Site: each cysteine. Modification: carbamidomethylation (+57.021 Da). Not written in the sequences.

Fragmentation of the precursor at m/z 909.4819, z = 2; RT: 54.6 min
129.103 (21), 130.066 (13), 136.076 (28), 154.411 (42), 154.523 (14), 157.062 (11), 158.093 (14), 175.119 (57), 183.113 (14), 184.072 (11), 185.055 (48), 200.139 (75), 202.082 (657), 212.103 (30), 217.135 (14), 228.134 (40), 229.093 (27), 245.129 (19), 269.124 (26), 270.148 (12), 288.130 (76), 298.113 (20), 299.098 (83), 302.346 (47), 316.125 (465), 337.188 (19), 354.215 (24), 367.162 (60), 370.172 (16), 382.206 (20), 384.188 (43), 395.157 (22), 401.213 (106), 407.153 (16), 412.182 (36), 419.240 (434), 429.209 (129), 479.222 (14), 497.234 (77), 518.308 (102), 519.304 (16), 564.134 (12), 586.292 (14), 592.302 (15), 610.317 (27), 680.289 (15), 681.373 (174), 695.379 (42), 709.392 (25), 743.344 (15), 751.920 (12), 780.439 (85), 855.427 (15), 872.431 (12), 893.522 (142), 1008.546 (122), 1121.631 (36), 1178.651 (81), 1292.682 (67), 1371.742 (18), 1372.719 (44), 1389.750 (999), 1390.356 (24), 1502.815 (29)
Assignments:
mz,ion
175.119,y1 +R
419.240,y3 +PF
518.308,y4 +V
681.373,y5 +Y
780.439,y6 +V
893.522,y7 +L
1008.546,y8 +D
1121.631,y9 +L
1178.651,y10 +G
1389.750,y12 +PN
695.379,y12 2+
751.920,y13 2+ +L
202.082,b2 +SN
316.125,b3 +N
429.209,b4 +L
158.093,y1-NH3
1371.742,y12-H2O
1372.719,y12-NH3
184.072,b2-H2O
185.055,b2-NH3
298.113,b3-H2O
299.098,b3-NH3
412.182,b4-NH3
288.130,a3
401.213,a4
200.139,internal-NL-CO
212.103,internal-PN
217.135,internal-PF-CO
228.134,internal-NL
229.093,internal-NN
245.129,internal-PF
269.124,internal-PNG
382.206,internal-LPNG
497.234,internal-PNGLD
610.317,internal-PNGLDL
136.076,immonium Y
Match: SNNLPNGLDLVYVPFR (0.99)
PTMs: none
Error: +1.1 ppm
Backbone bonds with an ion: 12 of 15
Residues the ladder does not order: S1-N2, P5-N6, P14-F15

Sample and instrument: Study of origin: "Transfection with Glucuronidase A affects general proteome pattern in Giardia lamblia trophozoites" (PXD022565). Origin (species): Giardia duodenalis assemblage B. The study tests how stable transfection with a plasmid expressing a foreign gene (E. coli glucuronidase A, GusA, with a puromycin resistance marker) changes the whole proteome of Giardia lamblia WBC6 trophozoites. Untransfected and GusA-transfected trophozoites were compared by label-free shotgun proteomics with three biological replicates each and three repeat injections. Sample conditions: strain: WBC6; material: trophozoites; genotype: wild type (untransfected); medium: modified TYI-S-33. The proteins had been digested by trypsin. Acquisition details: instrument Q Exactive HF, fragmentation HCD.